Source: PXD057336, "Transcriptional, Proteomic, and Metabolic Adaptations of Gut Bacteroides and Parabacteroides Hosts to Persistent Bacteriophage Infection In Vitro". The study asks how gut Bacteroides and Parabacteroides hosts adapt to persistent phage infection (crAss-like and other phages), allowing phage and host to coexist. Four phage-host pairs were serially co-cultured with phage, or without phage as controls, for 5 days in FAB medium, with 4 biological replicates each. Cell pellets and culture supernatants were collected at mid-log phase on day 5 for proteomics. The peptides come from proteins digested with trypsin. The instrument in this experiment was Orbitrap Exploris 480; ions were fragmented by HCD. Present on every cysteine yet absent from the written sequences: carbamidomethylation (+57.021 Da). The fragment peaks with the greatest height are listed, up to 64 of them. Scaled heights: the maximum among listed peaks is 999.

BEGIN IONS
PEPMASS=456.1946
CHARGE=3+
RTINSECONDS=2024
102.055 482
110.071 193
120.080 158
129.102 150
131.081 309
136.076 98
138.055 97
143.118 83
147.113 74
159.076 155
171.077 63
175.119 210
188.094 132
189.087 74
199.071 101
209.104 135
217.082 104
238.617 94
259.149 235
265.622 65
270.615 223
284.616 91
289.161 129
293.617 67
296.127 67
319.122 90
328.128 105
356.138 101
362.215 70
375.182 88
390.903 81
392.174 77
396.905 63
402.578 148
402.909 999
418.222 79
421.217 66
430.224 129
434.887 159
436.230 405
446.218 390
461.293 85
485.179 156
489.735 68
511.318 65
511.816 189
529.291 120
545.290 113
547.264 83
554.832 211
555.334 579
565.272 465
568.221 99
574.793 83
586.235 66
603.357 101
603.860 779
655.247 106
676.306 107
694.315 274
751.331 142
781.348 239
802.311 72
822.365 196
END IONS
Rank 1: HAM(ox)ETSEEFNR (99%)
Modified residues: oxidation on M3
Calculated monoisotopic mass: 1365.5619 Da
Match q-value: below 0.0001
Protein match: Urocanate hydratase (hutU, A0A414L0K9)
Protein's organism: Bacteroides intestinalis
Observed mass: 1365.562 Da
Order not shown by the fragments: H1-A2
Fragment ions: 102.06 immonium E, 110.07 immonium H, 120.08 immonium F, 175.12 y1, 209.10 b2, 284.62 b5-18^2, 289.16 y2, 293.62 b5^2, 328.13 b6-18^2, 356.14 b3, 418.22 y3-18, 436.23 y3, 485.18 b4, 547.26 y4-18, 565.27 y4, 568.22 b5-18, 586.24 b5, 655.25 b6-18, 676.31 y5-18, 694.32 y5, 781.35 y6, 802.31 b7